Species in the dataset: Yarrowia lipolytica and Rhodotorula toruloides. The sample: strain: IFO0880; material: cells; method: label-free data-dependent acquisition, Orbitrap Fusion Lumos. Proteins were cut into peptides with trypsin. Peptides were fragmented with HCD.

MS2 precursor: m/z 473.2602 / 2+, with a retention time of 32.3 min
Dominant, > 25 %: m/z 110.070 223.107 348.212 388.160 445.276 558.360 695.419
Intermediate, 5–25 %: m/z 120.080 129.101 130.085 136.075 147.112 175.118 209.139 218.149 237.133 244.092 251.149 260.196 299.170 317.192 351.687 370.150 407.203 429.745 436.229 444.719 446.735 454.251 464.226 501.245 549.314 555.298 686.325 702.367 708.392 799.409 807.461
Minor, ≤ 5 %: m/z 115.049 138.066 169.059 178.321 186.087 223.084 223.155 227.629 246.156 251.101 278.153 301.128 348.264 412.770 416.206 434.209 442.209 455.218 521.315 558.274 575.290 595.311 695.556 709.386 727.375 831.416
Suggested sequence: SYHLGQLK
Conf.: very strong
Mods: none; Calculated mass: 944.5080 Da; Mass error: -2.2 ppm; Share of listed intensity explained: 66%; Cleavages seen: 6 of 7; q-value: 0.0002; Observed mass: 944.506 Da; Specificity: one end was not made by the enzyme; Order not shown by the fragments: G5-Q6
Peak annotations: 348.212 [y6 2+] | 558.360 [y5] | 223.107 [a2] | 695.419 [y6] | 110.070 [imm(H)] | 388.160 [b3] | 445.276 [y4] | 147.112 [y1] | 129.101 [y1-H2O] | 370.150 [b3-H2O] | 686.325 [b6] | 429.745 [y7 2+] | 130.085 [y1-NH3] | 260.196 [y2] | 799.409 [b7] | 299.170 [internal-LGQ] | 501.245 [b4] | 251.149 [internal-HL] | 436.229 [internal-HLGQ] | 136.075 [imm(Y)] | 251.101 [b2] | 223.155 [internal-HL-CO] | 301.128 [internal-YH] | 186.087 [internal-GQ]